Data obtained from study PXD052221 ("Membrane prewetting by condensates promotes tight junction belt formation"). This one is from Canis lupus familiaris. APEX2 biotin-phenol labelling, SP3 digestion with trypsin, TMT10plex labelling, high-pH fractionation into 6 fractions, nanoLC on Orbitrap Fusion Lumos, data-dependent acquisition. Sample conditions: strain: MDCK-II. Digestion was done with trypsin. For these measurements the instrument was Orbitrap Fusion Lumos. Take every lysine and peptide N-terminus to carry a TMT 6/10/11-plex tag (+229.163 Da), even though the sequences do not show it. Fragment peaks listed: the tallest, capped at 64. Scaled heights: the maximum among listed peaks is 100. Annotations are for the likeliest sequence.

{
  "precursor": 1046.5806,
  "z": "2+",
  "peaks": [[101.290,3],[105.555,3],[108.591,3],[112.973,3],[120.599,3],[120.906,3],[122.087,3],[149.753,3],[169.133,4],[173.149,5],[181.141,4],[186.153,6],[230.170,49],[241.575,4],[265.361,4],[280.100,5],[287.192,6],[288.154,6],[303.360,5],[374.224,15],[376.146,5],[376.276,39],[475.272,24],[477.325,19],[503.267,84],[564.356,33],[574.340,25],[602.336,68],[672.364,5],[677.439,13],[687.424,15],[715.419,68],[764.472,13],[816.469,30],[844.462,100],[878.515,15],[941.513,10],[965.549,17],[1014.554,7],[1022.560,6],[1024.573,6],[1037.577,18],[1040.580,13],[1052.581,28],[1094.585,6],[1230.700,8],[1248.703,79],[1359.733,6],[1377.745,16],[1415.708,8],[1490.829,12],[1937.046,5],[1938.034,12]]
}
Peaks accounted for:
| m/z | ion |
|---|---|
| 376.276 | y1 +K |
| 477.325 | y2 +T |
| 564.356 | y3 +S |
| 677.439 | y4 +L |
| 764.472 | y5 +S |
| 878.515 | y6 +N |
| 965.549 | y7 +S |
| 1052.581 | y8 +S |
| 1248.703 | y10 +PV |
| 1377.745 | y11 +E |
| 1490.829 | y12 +L |
| 287.192 | b1 +G |
| 374.224 | b2 +S |
| 503.267 | b3 +E |
| 602.336 | b4 +V |
| 715.419 | b5 +L |
| 844.462 | b6 +E |
| 941.513 | b7 +P |
| 1040.580 | b8 +V |
| 1230.700 | y10-H2O |
| 1359.733 | y11-H2O |
| 475.272 | a3 |
| 574.340 | a4 |
| 687.424 | a5 |
| 816.469 | a6 |
| 1037.577 | p-H2O^2 |
| 288.154 | internal SLS |
| 376.146 | internal SSNS |
| 230.170 | tag ion |
Candidate: GSEVLEPVSSNSLSTK, near certain, 99%
Formula: C84[13C]8H156N20[15N]2O32
Calculated monoisotopic mass: 2091.1465 Da
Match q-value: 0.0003
Neutral mass: 2091.147 Da
Residues whose order the peaks leave open: none